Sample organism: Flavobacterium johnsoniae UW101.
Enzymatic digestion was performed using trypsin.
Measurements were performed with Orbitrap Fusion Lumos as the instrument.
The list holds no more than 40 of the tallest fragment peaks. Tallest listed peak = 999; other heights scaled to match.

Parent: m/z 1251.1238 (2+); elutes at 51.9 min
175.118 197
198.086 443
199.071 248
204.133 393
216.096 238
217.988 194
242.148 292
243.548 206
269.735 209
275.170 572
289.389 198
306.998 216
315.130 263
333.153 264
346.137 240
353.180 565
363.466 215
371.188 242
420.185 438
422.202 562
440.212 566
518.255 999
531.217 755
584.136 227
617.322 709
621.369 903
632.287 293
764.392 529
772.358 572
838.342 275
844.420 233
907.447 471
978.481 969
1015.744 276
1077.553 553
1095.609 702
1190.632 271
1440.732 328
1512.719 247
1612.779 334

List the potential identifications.
EIQSFNAVATYSIVAE[Methyl]FVNEAGK - 0.90

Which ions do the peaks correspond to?
518.255 y5 | 978.481 y9 | 617.322 y6 | 275.170 y3 | 772.358 b7-H2O | 440.212 b4-H2O | 353.180 b3-H2O | 1077.553 y10 | 764.392 y7 | 907.447 y8 | 198.086 QS-H2O internal | 420.185 SFNA internal | 204.133 y2 | 1440.732 y13 | 242.148 IQ internal | 1190.632 y11 | 333.153 FNA internal | 315.130 NEA internal | 371.188 b3 | 216.096 QS internal

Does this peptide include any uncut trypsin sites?
The peptide contains none.

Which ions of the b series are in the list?
b3.

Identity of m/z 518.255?
The peak at m/z 518.255 is the ion y5, which here means the last 5 residues (NEAGK), charge 1+.

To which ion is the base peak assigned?
Identity of m/z 518.255: y5 - the last 5 residues (NEAGK), charge 1+.